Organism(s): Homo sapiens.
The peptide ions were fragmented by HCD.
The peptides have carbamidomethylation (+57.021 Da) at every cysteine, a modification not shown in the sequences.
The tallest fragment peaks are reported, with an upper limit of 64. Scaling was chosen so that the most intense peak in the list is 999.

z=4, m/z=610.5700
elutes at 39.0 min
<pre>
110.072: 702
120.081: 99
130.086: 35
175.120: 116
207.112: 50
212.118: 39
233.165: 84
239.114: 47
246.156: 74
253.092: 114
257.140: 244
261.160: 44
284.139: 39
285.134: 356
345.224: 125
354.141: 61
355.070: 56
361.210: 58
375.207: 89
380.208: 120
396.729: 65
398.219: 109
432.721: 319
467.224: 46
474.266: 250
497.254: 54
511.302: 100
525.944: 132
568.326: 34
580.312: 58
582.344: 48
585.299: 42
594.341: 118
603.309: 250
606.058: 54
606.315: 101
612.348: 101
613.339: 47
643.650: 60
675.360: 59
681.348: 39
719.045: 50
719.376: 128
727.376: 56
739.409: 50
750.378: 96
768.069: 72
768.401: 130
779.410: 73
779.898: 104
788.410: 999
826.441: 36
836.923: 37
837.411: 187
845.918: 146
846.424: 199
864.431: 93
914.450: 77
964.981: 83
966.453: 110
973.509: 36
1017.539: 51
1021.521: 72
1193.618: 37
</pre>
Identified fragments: 1193.618 (y11); 675.360 (y12++); 788.410 (y14++); 845.918 (y15++); 914.450 (y16++); 964.981 (y17++); 643.650 (y17+++); 1021.521 (y18++); 681.348 (y18+++); 719.045 (y19+++); 768.069 (y20+++); 285.134 (b2); 398.219 (b3); 511.302 (b4); 612.348 (b5); 375.207 (b6++); 864.431 (b7); 432.721 (b7++); 779.410 (y14-H2O++); 779.898 (y14-NH3++); 836.923 (y15-H2O++); 837.411 (y15-NH3++); 380.208 (b3-H2O); 594.341 (b5-H2O); 846.424 (b7-H2O); 257.140 (a2); 606.058 (parent-H2O++++); 606.315 (parent-NH3++++); 233.165 (int. FI-CO); 239.114 (int. TH); 253.092 (int. HD); 261.160 (int. FI); 354.141 (int. THD); 467.224 (int. LTHD); 110.072 (imm. H); 120.081 (imm. F); 768.401 (y20+++ M+1)
Peptide candidates:
1. HFILTHDPERGIYNSPYIIPG: 90%
Modifications: none
Calculated mass: 2438.2383 Da
Backbone bonds with an ion: 9 of 20
Protein match: D-amino-acid oxidase (DAO, P14920)
Taxon: Homo sapiens
Neutral mass: 2438.251 Da